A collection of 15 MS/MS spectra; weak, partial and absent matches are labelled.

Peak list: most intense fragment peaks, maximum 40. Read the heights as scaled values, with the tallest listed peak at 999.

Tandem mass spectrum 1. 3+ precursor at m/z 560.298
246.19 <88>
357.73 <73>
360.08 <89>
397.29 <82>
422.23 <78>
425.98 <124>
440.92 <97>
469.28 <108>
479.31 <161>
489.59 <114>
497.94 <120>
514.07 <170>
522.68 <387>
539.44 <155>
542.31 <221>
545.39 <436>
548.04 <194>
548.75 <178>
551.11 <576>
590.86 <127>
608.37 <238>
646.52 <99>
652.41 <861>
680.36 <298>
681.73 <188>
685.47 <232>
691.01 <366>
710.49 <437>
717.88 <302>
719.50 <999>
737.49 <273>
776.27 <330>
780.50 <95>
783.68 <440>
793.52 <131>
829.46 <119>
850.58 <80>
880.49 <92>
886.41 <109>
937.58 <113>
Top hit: [+57.0215]-IKEQWGSLEEFKK 25% or IKEQWGSLEEFK[+57.0215]K 20% or IKEQWGSLEE[+57.0215]FKK 10% or IKEQWGSLE[+57.0215]EFKK 5%
The fragments leave the site open.
What each peak is (first sequence):
y6²⁺: 397.29
y3: 422.23
y7²⁺: 440.92
y8²⁺: 469.28
y4: 551.11
y5: 680.36
y11²⁺: 691.01
y6: 793.52
y7: 880.49
b7: 886.41
y8: 937.58

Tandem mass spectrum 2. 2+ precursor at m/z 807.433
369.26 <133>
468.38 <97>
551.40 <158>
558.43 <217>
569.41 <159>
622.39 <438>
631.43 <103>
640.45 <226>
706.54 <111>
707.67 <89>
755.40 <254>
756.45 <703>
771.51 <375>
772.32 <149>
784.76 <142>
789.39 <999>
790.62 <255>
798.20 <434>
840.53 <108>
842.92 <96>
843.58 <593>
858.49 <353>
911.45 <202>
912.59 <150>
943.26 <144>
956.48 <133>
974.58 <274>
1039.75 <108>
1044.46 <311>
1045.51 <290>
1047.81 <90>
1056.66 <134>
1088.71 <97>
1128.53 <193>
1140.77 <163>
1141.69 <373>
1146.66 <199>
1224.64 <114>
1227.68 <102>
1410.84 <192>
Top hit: [+57.0215]-VVLVTAMSPTPAGEGK 75%
What each peak is:
b3: 369.26
b4: 468.38
b5-H2O: 551.40
y6: 558.43
b5: 569.41
b6-H2O: 622.39
b6: 640.45
y8: 756.45
b7: 771.51
b7+i: 772.32
prec-H2O²⁺: 798.20
b8-H2O: 840.53
y9: 843.58
b8: 858.49
y10-H2O: 956.48
y10: 974.58
y11: 1045.51
b10: 1056.66
y12-H2O: 1128.53
y12: 1146.66
b12: 1224.64
y13-H2O: 1227.68
b14: 1410.84

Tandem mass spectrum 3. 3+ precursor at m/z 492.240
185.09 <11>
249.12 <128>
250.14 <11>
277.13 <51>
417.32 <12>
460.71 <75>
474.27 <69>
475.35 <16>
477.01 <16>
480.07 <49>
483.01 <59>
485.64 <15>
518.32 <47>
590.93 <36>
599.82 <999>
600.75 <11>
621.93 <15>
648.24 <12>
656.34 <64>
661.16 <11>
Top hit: YIYDSGQQHVEK[+8.0142] 99%
Modifications: a heavy SILAC label on K12
From protein: UDP-N-acetylmuramoyl-tripeptide--D-alanyl-D-alanine ligase (murF, A0A0H3KHX6)
Location: 398-409
Stretches of unproven order: S5-K12
What each peak is:
a2: 249.12
b2: 277.13
y8²⁺: 460.71
y9²⁺: 518.32
y10-H2O²⁺: 590.93
y10²⁺: 599.82
y11²⁺: 656.34

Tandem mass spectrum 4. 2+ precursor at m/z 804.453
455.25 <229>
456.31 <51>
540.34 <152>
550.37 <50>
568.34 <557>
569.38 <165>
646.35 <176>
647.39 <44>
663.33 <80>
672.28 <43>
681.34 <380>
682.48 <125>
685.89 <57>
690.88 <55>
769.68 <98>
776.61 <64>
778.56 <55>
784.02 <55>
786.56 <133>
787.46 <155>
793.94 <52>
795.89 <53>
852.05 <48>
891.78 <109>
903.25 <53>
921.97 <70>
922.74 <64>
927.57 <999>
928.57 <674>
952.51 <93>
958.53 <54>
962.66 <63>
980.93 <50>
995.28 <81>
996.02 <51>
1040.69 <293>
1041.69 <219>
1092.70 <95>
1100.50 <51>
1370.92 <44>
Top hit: [+26.0157]-VLTDILPAIDNIER 40%
What each peak is:
b4: 455.25
b4+i: 456.31
a5: 540.34
b5-H2O: 550.37
b5: 568.34
b5+i: 569.38
y5: 646.35
y5+i: 647.39
b6-H2O: 663.33
b6: 681.34
b6+i: 682.48
b7: 778.56
y8: 927.57
y8+i: 928.57
b9: 962.66
y9: 1040.69
y9+i: 1041.69

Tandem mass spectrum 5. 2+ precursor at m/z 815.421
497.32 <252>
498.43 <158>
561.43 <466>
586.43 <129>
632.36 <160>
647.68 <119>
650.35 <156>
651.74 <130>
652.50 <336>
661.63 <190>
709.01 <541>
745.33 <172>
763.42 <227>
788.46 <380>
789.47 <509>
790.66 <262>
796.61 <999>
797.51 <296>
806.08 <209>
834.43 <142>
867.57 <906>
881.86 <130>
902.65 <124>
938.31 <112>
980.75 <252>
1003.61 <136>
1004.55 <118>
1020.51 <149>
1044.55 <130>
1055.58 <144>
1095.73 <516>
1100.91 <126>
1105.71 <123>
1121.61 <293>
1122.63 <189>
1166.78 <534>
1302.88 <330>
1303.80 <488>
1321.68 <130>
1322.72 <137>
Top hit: YGDGAADIAPIFGLNK[+8.0142] 90%
Modifications: a heavy SILAC label on K16
From protein: NH(3)-dependent NAD(+) synthetase (nadE, A6QIE0)
Location: 173-188
Stretches of unproven order: Y1-A5, P10-I11, F12-K16
What each peak is:
y5: 586.43
b7-H2O: 632.36
b7: 650.35
b8-H2O: 745.33
b8: 763.42
y7: 796.61
y7+i: 797.51
b9: 834.43
y8: 867.57
y9: 980.75
b11: 1044.55
y10: 1095.73
y11: 1166.78

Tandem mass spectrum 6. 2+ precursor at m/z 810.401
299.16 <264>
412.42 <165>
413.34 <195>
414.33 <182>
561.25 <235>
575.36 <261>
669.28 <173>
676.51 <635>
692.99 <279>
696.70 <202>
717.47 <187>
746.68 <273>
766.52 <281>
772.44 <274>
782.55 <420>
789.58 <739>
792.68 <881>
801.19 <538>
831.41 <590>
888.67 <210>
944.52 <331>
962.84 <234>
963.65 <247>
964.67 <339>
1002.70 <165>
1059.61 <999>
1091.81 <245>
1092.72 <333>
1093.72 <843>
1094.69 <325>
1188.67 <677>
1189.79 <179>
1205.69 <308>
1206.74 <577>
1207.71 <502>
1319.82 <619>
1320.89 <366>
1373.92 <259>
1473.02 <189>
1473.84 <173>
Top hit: [+57.0215]-SGVMEGNVITAEEVK 35%
What each peak is:
b5: 561.25
y5: 575.36
y6: 676.51
y7-NH3: 772.44
y7: 789.58
prec-H2O²⁺: 801.19
b8: 831.41
y8: 888.67
b9: 944.52
y9: 1002.70
y10: 1059.61
y11: 1188.67
y11+i: 1189.79
y12: 1319.82
y12+i: 1320.89

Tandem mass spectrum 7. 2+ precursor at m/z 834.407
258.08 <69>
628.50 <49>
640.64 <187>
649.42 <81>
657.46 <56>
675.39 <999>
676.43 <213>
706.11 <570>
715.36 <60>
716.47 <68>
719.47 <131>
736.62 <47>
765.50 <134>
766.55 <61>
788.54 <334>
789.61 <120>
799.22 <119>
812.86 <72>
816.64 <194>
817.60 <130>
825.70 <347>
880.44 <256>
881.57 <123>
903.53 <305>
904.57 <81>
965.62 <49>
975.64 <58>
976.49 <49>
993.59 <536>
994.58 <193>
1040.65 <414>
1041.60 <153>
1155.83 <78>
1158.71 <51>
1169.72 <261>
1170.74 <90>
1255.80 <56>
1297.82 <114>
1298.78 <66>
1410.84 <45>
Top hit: AWLQEHDIPYTER[+10.0083] 99%
Modifications: a heavy SILAC label on R13
From protein: Global transcriptional regulator Spx (spx, P60378)
Location: 18-30
Stretches of unproven order: P9-R13
What each peak is:
b5: 628.50
y10-H2O²⁺: 640.64
y10²⁺: 649.42
y5-H2O: 657.46
y5: 675.39
y5+i: 676.43
y11²⁺: 706.11
b6: 765.50
b6+i: 766.55
y6: 788.54
y6+i: 789.61
y12²⁺: 799.22
prec-H2O²⁺: 825.70
b7: 880.44
b7+i: 881.57
y7: 903.53
y7+i: 904.57
a8: 965.62
b8-H2O: 975.64
b8: 993.59
b8+i: 994.58
y8: 1040.65
y8+i: 1041.60
y9: 1169.72
y9+i: 1170.74
y10: 1297.82
y10+i: 1298.78
y11: 1410.84

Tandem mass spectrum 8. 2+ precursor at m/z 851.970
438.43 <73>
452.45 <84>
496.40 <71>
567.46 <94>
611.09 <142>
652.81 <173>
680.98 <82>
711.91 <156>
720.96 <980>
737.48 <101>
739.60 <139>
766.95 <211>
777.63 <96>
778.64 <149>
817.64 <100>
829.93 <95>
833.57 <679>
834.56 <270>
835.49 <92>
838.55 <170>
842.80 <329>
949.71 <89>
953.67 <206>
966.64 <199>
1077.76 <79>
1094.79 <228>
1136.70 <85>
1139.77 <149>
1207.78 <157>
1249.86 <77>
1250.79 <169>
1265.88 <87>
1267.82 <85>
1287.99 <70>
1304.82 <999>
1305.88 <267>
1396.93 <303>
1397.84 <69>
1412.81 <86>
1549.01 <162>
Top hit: FDK[+8.0142]PIQQVNEELVK[+8.0142] 99%
Modifications: a heavy SILAC label on K3 and a heavy SILAC label on K14
From protein: Probable glycine dehydrogenase (decarboxylating) subunit 1 (gcvPA, P64217)
Location: 390-403
Stretches of unproven order: N9-V13
What each peak is:
y12²⁺: 720.96
b6: 737.48
y6: 739.60
y13²⁺: 778.64
y7: 838.55
prec-H2O²⁺: 842.80
y8: 966.64
y9-NH3: 1077.76
y9: 1094.79
y10: 1207.78
y11-NH3: 1287.99
y11: 1304.82
y11+i: 1305.88
b13: 1549.01

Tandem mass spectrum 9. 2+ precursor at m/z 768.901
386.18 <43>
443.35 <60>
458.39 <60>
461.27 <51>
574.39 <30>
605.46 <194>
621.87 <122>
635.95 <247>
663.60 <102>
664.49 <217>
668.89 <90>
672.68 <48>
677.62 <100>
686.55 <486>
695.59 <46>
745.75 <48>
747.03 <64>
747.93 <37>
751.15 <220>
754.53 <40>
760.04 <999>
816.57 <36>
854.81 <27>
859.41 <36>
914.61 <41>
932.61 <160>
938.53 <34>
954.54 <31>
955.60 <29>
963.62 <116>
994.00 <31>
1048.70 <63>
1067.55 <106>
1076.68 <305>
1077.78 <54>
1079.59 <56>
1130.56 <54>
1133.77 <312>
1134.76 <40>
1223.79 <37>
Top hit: RSTIFPNFIGHTF 99%
Modifications: none
From protein: Small ribosomal subunit protein uS19 (rpsS, A6QJ88)
Location: 37-49
Stretches of unproven order: R1-I4, P6-N7
What each peak is:
y4-H2O: 443.35
b4: 458.39
y4: 461.27
y5: 574.39
b5: 605.46
b11²⁺: 635.95
b12-H2O²⁺: 677.62
b12²⁺: 686.55
prec-H2O²⁺: 760.04
b7: 816.57
y8-H2O: 914.61
y8: 932.61
b8: 963.62
a9: 1048.70
b9: 1076.68
b9+i: 1077.78
y9: 1079.59
b10: 1133.77
b10+i: 1134.76

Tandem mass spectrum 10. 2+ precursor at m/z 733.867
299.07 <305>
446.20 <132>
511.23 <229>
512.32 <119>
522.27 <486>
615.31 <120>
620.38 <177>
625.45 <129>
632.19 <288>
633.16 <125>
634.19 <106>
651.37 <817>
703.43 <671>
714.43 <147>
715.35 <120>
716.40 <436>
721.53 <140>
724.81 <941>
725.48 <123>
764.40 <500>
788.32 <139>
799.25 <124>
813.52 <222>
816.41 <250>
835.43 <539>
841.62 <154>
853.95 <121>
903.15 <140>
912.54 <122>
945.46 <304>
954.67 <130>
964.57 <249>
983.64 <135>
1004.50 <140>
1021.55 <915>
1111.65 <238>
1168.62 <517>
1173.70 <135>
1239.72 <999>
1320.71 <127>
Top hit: [+57.0215]-AVAFGEALENNFK 70%
What each peak is:
b3: 299.07
b4: 446.20
y9²⁺: 511.23
y4: 522.27
y11²⁺: 620.38
b6: 632.19
b6+i: 633.16
y5: 651.37
b7: 703.43
prec-H2O²⁺: 724.81
y6: 764.40
b8: 816.41
y7: 835.43
b9: 945.46
y8: 964.57
y9-NH3: 1004.50
y9: 1021.55
y10: 1168.62
b11: 1173.70
y11: 1239.72
b12 or y12-H2O: 1320.71

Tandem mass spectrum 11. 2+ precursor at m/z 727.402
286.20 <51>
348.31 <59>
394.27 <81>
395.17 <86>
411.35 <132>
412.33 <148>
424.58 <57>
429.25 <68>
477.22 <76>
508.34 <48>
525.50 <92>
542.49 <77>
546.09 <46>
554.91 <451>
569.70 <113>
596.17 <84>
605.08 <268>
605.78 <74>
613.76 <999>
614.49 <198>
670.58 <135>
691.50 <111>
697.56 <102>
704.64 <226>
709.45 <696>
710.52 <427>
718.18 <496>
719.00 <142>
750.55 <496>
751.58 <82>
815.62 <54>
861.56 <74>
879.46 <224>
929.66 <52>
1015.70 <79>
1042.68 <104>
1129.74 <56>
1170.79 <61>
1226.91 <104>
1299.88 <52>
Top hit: GGLPNK[+8.0142]EPQIQEK[+8.0142] 99%
Modifications: a heavy SILAC label on K6 and a heavy SILAC label on K13
From protein: Isoleucine--tRNA ligase (ileS, A6QG93)
Location: 18-30
Stretches of unproven order: P8-Q9
What each peak is:
y3-H2O: 394.27
a5: 411.35
y3: 412.33
y4: 525.50
y10-H2O²⁺: 605.08
y10²⁺: 613.76
y11²⁺: 670.58
b7: 704.64
prec-H2O²⁺: 718.18
y6: 750.55
y6+i: 751.58
y7-H2O: 861.56
y7: 879.46
b9: 929.66
y8: 1015.70
b10: 1042.68
y9: 1129.74
b11: 1170.79
y10: 1226.91
b12: 1299.88

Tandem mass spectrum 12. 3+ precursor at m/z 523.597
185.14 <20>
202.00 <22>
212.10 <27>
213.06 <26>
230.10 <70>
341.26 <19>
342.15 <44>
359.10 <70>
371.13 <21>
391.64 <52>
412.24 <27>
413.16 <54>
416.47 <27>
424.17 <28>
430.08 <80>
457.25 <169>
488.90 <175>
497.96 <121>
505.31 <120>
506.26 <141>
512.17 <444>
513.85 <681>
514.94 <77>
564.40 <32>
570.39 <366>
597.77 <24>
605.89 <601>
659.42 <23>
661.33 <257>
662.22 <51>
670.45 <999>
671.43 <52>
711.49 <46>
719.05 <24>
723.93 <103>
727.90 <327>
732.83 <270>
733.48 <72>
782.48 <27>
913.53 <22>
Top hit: NDEAIIMAFEHIR[+10.0083] 99%
Modifications: a heavy SILAC label on R13
From protein: Para-aminobenzoate synthase component II (pabA, A0A0H3K6Q7)
Location: 148-160
Stretches of unproven order: E10-I12
What each peak is:
y1: 185.14
a2: 202.00
b2-H2O: 212.10
b2: 230.10
b3-NH3: 342.15
b3: 359.10
y6²⁺: 391.64
b4-H2O: 412.24
b4-NH3: 413.16
b4: 430.08
y7²⁺: 457.25
y8²⁺: 513.85
y4: 564.40
y9²⁺: 570.39
y10²⁺: 605.89
y11-H2O²⁺: 661.33
y11²⁺: 670.45
y5: 711.49
y12²⁺: 727.90
y6: 782.48
y7: 913.53

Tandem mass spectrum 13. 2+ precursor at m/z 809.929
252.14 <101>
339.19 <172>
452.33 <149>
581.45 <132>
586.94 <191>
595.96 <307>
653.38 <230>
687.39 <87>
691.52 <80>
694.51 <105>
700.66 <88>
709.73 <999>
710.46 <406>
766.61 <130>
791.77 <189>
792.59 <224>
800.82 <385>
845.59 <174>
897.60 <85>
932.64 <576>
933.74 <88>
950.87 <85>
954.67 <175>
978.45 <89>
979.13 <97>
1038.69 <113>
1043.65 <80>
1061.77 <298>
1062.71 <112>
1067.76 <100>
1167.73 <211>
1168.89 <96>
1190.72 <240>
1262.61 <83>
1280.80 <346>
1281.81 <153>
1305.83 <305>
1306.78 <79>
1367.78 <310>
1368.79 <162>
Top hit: SLLDEESK[+8.0142]QEISPK[+8.0142] 99%
Modifications: a heavy SILAC label on K8 and a heavy SILAC label on K14
From protein: ATP-dependent protease ATPase subunit HslU (hslU, A6QGF4)
Location: 42-55
Stretches of unproven order: P13-K14
What each peak is:
y2: 252.14
y3: 339.19
y4: 452.33
y5: 581.45
y10-H2O²⁺: 586.94
y10²⁺: 595.96
y11²⁺: 653.38
b6: 687.39
y6-H2O: 691.52
y6: 709.73
y13²⁺: 766.61
prec-H2O²⁺: 800.82
y7: 845.59
y8: 932.64
y8+i: 933.74
b9: 1038.69
y9-H2O: 1043.65
y9: 1061.77
y9+i: 1062.71
b10: 1167.73
b10+i: 1168.89
y10: 1190.72
b11-H2O: 1262.61
b11: 1280.80
b11+i: 1281.81
y11: 1305.83
y11+i: 1306.78
b12: 1367.78
b12+i: 1368.79

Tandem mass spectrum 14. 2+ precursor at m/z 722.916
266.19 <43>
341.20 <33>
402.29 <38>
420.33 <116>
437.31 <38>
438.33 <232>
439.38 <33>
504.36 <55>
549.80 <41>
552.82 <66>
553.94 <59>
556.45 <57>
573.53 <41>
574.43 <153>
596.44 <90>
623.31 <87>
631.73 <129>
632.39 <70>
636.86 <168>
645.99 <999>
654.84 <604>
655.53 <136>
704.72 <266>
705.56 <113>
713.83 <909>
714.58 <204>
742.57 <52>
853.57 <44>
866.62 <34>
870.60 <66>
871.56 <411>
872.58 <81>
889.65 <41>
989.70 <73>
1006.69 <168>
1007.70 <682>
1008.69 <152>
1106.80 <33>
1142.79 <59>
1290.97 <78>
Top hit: K[+8.0142]R[+10.0083]EFYEK[+8.0142]PSVK[+8.0142] 99%
Modifications: a heavy SILAC label on K1, a heavy SILAC label on R2, a heavy SILAC label on K7 and a heavy SILAC label on K11
From protein: Small ribosomal subunit protein bS21 (rpsU, A6QHB8)
Location: 34-44
Stretches of unproven order: E3-F4, V10-K11
What each peak is:
y3: 341.20
y4-H2O: 420.33
y4: 438.33
y4+i: 439.38
b7²⁺: 504.36
y5-H2O: 556.45
y5: 574.43
b9²⁺: 596.44
b10²⁺ or y10-H2O²⁺: 645.99
y10²⁺: 654.84
prec-H2O²⁺: 713.83
b5: 742.57
b6-H2O: 853.57
y7: 866.62
b6: 871.56
b6+i: 872.58
b7-H2O: 989.70
b7: 1007.70
b7+i: 1008.69
y9: 1142.79

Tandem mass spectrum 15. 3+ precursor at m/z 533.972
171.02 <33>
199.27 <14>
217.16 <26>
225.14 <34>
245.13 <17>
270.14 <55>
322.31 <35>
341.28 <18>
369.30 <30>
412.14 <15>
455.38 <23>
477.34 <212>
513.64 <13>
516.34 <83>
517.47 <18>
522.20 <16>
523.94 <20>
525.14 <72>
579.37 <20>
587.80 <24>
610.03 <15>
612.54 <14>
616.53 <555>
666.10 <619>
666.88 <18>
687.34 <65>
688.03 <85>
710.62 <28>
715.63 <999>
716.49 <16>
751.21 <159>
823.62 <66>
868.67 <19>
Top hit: VAVVGQSGNLTPADK[+8.0142]K[+8.0142] 90%
Modifications: a heavy SILAC label on K15 and a heavy SILAC label on K16
From protein: Pyrimidine-nucleoside phosphorylase (pdp, Q99SC3)
Location: 148-163
Stretches of unproven order: S7-P12, A13-K16
What each peak is:
b2: 171.02
b3: 270.14
b4: 369.30
y4: 477.34
y10²⁺: 523.94
y11²⁺: 587.80
y12²⁺: 616.53
y13²⁺: 666.10
y14²⁺: 715.63
y15²⁺: 751.21

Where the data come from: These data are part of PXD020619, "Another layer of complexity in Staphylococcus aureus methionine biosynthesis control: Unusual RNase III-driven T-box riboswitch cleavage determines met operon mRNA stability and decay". The biological material was derived from Staphylococcus aureus subsp. aureus str. Newman. Protease: trypsin. MS2 resolution: low (0.5 m/z tolerance).